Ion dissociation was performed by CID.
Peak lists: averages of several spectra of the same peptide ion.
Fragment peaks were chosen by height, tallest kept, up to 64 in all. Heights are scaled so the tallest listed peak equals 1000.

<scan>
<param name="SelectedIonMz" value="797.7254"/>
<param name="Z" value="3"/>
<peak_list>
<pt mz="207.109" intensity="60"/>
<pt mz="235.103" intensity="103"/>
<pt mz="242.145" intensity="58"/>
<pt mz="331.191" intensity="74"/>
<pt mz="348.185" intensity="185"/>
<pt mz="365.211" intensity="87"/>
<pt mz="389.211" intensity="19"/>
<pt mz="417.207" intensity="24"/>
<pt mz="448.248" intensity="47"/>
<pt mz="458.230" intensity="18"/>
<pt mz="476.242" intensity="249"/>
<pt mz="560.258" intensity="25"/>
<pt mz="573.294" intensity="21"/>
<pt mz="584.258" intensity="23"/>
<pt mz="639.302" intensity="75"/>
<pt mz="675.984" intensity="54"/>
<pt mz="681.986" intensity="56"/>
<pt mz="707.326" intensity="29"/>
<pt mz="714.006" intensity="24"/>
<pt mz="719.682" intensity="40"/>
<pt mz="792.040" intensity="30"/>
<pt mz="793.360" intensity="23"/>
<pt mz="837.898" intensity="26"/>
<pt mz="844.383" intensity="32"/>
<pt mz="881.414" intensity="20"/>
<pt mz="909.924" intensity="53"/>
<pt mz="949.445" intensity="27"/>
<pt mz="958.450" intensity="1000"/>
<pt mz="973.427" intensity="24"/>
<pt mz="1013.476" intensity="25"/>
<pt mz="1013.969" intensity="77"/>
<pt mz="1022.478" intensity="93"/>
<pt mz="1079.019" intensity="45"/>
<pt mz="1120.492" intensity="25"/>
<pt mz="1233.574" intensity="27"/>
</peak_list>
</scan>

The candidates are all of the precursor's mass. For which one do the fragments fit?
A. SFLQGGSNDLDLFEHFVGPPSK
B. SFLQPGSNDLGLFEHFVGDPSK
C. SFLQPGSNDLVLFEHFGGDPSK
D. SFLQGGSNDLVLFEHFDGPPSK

Option C: SFLQPGSNDLVLFEHFGGDPSK. Ion matches (b and y): 7 for A, 11 for B, 17 for C and 8 for D.

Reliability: 99%
Annotated peaks: 207.109 [a_2] | 235.103 [b_2] | 242.145 [internal LQ] | 331.191 [y_3] | 348.185 [b_3] | 389.211 [internal FLQ] | 448.248 [a_4] | 458.230 [b_4-H2O] | 476.242 [b_4] | 560.258 [y_6] | 573.294 [b_5] | 584.258 [internal PGSNDL] | 681.986 [y_19^3+] | 707.326 [y_7] | 719.682 [y_20^3+] | 792.040 [p-NH3^3+] | 837.898 [y_15^2+] | 844.383 [y_8] | 881.414 [y_16^2+] | 909.924 [y_17^2+] | 949.445 [y_18-H2O^2+] | 958.450 [y_18^2+] | 973.427 [y_9] | 1013.476 [y_19-H2O^2+] | 1013.969 [y_19-NH3^2+] | 1022.478 [y_19^2+] | 1079.019 [y_20^2+] | 1120.492 [y_10] | 1233.574 [y_11]